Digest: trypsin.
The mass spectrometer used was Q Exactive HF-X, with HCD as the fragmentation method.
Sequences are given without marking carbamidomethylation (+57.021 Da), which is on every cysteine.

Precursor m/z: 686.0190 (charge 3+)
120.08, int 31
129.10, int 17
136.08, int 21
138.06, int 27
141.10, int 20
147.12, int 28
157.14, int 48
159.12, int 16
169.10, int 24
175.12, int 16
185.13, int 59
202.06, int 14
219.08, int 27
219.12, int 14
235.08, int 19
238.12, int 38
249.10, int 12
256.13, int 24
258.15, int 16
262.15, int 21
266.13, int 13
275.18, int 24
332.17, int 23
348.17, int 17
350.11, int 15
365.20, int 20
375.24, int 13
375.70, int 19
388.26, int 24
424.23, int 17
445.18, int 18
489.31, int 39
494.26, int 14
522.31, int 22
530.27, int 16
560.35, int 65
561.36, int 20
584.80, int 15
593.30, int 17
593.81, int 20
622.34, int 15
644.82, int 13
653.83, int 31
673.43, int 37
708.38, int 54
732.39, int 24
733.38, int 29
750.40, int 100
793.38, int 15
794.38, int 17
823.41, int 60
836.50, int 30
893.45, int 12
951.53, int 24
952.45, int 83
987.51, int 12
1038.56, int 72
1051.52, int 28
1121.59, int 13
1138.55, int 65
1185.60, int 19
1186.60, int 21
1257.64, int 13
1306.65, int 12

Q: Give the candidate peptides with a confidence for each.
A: QHVLSGQPASVEDGEFLSR 99%

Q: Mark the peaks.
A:
- 175.12: y1
- 262.15: y2
- 375.24: y3
- 522.31: y4
- 708.38: y6
- 823.41: y7
- 952.45: y8
- 1051.52: y9
- 1138.55: y10
- 1306.65: y12
- 653.83: y12^2
- 266.13: b2
- 365.20: b3
- 622.34: b6
- 750.40: b7
- 375.70: b7^2
- 424.23: b8^2
- 644.82: y12-H2O^2
- 249.10: b2-NH3
- 732.39: b7-H2O
- 733.38: b7-NH3
- 987.51: b10-H2O
- 494.26: b10-H2O^2
- 141.10: int PA-CO
- 169.10: int PA
- 238.12: int PAS-H2O
- 256.13: int PAS
- 258.15: int LSG
- 120.08: immonium F
Further peaks fit a co-eluting peptide: IAM(+15.99)SDYIATLQK [z=2] - y1 147.12, b2 185.13, y2 275.18, b3 332.17, y3 388.26, y4 489.31, y5 560.35, y6 673.43, y7 836.50, y8 951.53, y9 1038.56, y10 1185.60